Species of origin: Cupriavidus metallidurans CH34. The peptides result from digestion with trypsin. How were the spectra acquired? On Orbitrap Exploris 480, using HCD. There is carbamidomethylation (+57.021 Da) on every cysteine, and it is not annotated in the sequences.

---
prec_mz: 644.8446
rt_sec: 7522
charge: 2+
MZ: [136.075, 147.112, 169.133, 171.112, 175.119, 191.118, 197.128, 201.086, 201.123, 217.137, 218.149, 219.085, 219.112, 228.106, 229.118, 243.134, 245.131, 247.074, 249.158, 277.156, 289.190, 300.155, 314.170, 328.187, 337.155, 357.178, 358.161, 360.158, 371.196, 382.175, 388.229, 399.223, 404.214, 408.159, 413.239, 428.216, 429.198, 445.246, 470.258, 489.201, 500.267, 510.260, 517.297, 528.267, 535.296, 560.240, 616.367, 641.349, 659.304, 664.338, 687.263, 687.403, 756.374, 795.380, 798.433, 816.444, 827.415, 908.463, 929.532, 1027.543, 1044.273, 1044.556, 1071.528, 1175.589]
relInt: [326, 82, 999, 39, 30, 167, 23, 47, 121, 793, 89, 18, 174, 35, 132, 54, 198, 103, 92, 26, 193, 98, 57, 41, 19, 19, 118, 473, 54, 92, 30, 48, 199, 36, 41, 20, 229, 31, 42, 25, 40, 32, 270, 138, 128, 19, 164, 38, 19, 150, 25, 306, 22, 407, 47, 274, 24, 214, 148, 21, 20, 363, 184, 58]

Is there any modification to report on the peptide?
Nope.

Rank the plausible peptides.
LMDLEAVLDAAK
ID confidence: 99%
Not ruled out: none

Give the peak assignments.
mz,ion
147.112,y1
171.112,int. AV
201.086,int. EA
201.123,y2-NH3
217.137,a2
218.149,y2
229.118,int. DL
243.134,int. LE
245.131,b2
247.074,int. MD
289.190,y3
300.155,int. EAV
314.170,int. LEA
328.187,int. VLD
358.161,int. DLE
360.158,b3
399.223,int. AVLD
404.214,y4
413.239,int. LEAV
429.198,int. DLEA
489.201,int. MDLE
500.267,y5-NH3
517.297,y5
616.367,y6
687.403,y7
798.433,y8-H2O
816.444,y8
929.532,y9
1044.556,y10
1071.528,b10
1175.589,y11